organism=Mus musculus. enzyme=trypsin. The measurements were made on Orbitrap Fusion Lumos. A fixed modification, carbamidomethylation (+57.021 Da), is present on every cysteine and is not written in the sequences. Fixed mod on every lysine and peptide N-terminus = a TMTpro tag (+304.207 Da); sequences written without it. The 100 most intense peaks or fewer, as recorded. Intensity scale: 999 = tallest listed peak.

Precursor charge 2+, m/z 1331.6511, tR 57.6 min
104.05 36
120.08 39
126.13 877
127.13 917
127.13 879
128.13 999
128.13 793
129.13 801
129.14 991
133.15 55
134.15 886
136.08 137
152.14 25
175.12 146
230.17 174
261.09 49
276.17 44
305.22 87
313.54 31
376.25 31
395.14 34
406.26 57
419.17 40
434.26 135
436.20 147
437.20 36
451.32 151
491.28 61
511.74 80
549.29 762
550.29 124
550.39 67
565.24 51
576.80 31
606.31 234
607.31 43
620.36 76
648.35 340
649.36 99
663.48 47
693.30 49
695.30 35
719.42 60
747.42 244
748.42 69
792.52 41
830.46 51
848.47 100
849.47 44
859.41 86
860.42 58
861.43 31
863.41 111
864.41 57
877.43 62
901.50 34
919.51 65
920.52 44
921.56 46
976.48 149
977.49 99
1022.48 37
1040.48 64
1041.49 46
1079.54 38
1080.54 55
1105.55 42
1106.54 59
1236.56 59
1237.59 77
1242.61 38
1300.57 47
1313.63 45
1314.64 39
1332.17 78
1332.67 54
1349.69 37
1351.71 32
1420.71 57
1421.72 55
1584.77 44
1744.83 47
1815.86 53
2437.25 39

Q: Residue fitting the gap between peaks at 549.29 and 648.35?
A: The gap comes to 99.06. The residue that fits is valine (V), residue mass 99.07.

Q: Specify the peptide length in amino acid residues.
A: Residue count: 20.

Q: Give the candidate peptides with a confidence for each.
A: EDVVTACYALMELGIQECTR
Est. probability: 99%

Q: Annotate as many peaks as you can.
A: 128.13 reporter ion, 129.14 reporter ion, 127.13 reporter ion, 134.15 reporter ion, 127.13 reporter ion, 126.13 reporter ion, 129.13 reporter ion, 128.13 reporter ion, 549.29 b2, 648.35 b3, 747.42 b4, 976.48 y8, 436.20 y3, 175.12 y1, 136.08 imm Y, 434.26 b1, 550.29 b2 M+1, 863.41 y7, 848.47 b5, 649.36 b3 M+1, 305.22 intact tag, 620.36 a3, 748.42 b4 M+1, 919.51 b6, 1236.56 y10, 406.26 a1, 1420.71 y12, 133.15 reporter ion, 1421.72 y12 M+1, 565.24 y4, 830.46 b5-H2O, 693.30 y5, 261.09 internal ME, 1313.63 b9, 849.47 b5 M+1, 276.17 y2, 1105.55 y9, 419.17 y3-NH3, 1242.61 b8, 1079.54 b7, 1349.69 y11, 437.20 y3 M+1, 104.05 imm M, 395.14 internal ACY, 901.50 b6-H2O

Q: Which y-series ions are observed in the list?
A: y1, y2, y3, y4, y5, y7, y8, y9, y10, y11 and y12.

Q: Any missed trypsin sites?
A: Count: 0.

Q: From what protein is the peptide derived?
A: Neurochondrin (Ncdn, Q9Z0E0), residues 331 to 350.

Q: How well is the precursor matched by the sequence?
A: A theoretical m/z of 1331.6459 puts the error at +3.9 ppm.